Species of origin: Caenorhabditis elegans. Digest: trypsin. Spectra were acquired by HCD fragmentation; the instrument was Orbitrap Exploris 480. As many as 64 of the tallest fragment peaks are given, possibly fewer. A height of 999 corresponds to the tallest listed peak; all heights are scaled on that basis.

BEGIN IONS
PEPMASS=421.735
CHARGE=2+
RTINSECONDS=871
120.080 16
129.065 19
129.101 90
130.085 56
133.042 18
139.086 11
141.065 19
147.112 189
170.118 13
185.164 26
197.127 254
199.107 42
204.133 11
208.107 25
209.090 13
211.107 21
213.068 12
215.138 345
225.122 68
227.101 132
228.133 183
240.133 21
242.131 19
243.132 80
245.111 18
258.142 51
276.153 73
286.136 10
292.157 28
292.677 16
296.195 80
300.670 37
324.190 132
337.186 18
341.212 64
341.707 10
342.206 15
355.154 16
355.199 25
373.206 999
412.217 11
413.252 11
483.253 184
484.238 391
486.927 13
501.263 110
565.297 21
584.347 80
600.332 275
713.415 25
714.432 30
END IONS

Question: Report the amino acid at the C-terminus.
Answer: K = lysine.

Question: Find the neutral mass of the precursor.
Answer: Subtract 1.00728 from the m/z and multiply the result by 2: 841.455 Da.

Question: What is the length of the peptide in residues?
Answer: A total of 7 residues.

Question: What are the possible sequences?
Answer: ELVQPEK [0.99]

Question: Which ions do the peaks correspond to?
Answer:
| m/z | ion |
|---|---|
| 147.112 | y1 |
| 276.153 | y2 |
| 373.206 | y3 |
| 501.263 | y4 |
| 600.332 | y5 |
| 300.670 | y5^2+ |
| 713.415 | y6 |
| 243.132 | b2 |
| 129.101 | y1-18 |
| 130.085 | y1-17 |
| 258.142 | y2-18 |
| 355.199 | y3-18 |
| 483.253 | y4-18 |
| 484.238 | y4-17 |
| 242.131 | y4-18^2+ |
| 292.157 | y5-17^2+ |
| 225.122 | b2-18 |
| 324.190 | b3-18 |
| 215.138 | a2 |
| 199.107 | PE-28 internal |
| 209.090 | PE-18 internal |
| 227.101 | PE internal |
| 228.133 | VQ internal |